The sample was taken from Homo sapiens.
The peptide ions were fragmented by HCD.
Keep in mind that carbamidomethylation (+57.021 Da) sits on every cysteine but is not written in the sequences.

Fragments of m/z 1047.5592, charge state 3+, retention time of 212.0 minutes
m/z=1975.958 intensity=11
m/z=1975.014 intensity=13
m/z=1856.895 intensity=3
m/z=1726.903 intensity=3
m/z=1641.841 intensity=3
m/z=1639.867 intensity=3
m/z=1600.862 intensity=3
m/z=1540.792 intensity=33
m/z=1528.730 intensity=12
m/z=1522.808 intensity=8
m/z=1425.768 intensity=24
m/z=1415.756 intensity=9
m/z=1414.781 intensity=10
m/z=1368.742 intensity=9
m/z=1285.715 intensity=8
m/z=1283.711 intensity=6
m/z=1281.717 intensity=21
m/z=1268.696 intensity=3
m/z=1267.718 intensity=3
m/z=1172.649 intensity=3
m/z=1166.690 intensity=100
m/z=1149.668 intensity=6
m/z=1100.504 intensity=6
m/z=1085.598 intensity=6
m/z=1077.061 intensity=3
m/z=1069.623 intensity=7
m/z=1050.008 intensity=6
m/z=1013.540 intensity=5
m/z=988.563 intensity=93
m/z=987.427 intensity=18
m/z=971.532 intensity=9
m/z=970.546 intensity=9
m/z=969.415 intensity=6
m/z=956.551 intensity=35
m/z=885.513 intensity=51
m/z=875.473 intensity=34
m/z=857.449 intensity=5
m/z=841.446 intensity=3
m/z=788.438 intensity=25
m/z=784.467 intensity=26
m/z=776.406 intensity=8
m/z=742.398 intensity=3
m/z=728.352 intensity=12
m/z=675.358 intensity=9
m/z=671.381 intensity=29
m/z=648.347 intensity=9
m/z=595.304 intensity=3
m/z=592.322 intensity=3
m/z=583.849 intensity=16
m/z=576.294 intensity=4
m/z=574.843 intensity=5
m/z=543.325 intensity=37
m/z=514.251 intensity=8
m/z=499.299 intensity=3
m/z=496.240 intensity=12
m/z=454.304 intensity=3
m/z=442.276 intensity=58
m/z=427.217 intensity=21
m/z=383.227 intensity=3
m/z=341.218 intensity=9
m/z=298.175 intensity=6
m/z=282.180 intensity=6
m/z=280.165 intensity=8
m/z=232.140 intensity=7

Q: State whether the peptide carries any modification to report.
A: No, there is none to report.

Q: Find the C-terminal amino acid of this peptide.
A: R, arginine.

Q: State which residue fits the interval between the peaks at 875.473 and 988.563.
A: That is a gap of 113.090, so it matches leucine or isoleucine (L/I) (residue mass 113.084).

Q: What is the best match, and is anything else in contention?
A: SLPVHNQVLPSIESVDGSDPLATLQTPLGR (0.99)

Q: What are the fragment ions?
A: 232.140 (y(2)); 280.165 (b(3)-H2O); 282.180 (int(PLA)); 298.175 (b(3)); 341.218 (int(QVL)); 383.227 (int(PLAT)); 427.217 (int(PSIE)); 442.276 (y(4)); 514.251 (int(PSIES)); 543.325 (y(5)); 574.843 (y(11)-H2O++); 583.849 (y(11)++); 648.347 (b(6)); 671.381 (y(6)); 675.358 (int(PVHNQV)); 742.398 (b(14)-H2O++); 776.406 (b(7)); 784.467 (y(7)); 875.473 (b(8)); 885.513 (y(8)); 956.551 (y(9)); 970.546 (b(9)-H2O); 971.532 (b(9)-NH3); 988.563 (b(9)); 1069.623 (y(10)); 1077.061 (y(21)++); 1085.598 (b(10)); 1149.668 (y(11)-NH3); 1166.690 (y(11)); 1172.649 (b(11)); 1267.718 (b(12)-H2O); 1268.696 (b(12)-NH3); 1281.717 (y(12)); 1285.715 (b(12)); 1368.742 (y(13)); 1414.781 (b(13)); 1425.768 (y(14)); 1540.792 (y(15)); 1600.862 (b(15)); 1639.867 (y(16)); 1726.903 (y(17))

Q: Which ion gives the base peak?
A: At m/z 1166.690 the ion is y(11), which denotes the last 11 residues (PLATLQTPLGR), charge 1+.